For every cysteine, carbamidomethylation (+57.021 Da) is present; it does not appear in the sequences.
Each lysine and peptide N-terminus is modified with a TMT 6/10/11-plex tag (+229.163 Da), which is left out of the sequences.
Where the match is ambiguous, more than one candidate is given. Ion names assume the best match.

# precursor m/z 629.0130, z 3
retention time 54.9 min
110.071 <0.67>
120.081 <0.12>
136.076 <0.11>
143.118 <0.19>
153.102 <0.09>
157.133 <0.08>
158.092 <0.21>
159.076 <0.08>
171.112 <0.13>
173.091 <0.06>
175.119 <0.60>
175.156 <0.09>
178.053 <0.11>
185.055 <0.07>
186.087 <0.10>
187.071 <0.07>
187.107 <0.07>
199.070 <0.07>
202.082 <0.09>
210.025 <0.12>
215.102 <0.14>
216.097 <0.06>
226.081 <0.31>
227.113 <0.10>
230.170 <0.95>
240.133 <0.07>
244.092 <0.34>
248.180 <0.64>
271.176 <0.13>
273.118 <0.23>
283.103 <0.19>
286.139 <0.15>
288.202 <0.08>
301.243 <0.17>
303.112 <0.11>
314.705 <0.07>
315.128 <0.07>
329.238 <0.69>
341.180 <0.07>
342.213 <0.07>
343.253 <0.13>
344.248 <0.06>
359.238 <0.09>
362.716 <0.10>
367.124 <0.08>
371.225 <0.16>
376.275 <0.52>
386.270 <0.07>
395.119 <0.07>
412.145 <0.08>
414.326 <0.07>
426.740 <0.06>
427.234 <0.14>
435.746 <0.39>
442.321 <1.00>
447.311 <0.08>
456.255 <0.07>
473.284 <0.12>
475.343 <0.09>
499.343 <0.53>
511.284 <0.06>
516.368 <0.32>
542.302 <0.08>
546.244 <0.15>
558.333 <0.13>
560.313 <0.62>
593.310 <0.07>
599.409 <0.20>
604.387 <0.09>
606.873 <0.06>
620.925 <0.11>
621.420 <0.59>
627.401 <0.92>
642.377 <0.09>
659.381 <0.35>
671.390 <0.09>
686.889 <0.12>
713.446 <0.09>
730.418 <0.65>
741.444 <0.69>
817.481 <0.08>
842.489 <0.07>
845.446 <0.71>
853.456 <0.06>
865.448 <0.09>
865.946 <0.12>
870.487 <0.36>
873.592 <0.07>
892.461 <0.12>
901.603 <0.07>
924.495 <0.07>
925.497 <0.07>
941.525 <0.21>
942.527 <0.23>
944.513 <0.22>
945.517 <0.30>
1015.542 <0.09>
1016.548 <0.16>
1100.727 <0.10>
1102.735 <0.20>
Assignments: 175.12 y1 +R, 288.20 y2 +I, 359.24 y3 +A, 473.28 y4 +N, 560.31 y5 +S, 659.38 y6 +V, 730.42 y7 +A, 845.45 y8 +D, 944.51 y9 +V, 1015.54 y10 +A, 329.24 b1 +V, 442.32 b2 +I, 499.34 b3 +G, 627.40 b4 +Q, 741.44 b5 +N, 870.49 b6 +E, 941.53 b7 +A, 158.09 y1-NH3, 271.18 y2-NH3, 342.21 y3-NH3, 456.26 y4-NH3, 542.30 y5-H2O, 853.46 b6-NH3, 924.50 b7-NH3, 301.24 a1, 414.33 a2, 599.41 a4, 713.45 a5, 842.49 a6, 143.12 int(IG-CO), 159.08 int(DA-CO), 171.11 int(IG), 186.09 int(GQ), 187.07 int(DA), 187.11 int(VS), 202.08 int(SN), 215.10 int(VD), 216.10 int(NE-CO), 226.08 int(NE-H2O), 244.09 int(NE), 273.12 int(SNA), 286.14 int(AVD), 315.13 int(NEA), 230.17 tag ion, 925.50 b7-NH3 13C, 942.53 b7 13C
Top hit: VIGQNEAVDAVSNAIR (high)
Molecular formula: C77[13C]4H138N23[15N]O27
Monoisotopic mass: 1884.0268 Da
Explained intensity: 61%
Cleavages seen: 15 of 15
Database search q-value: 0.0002
Residues the ladder does not order: none

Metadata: Digested with trypsin.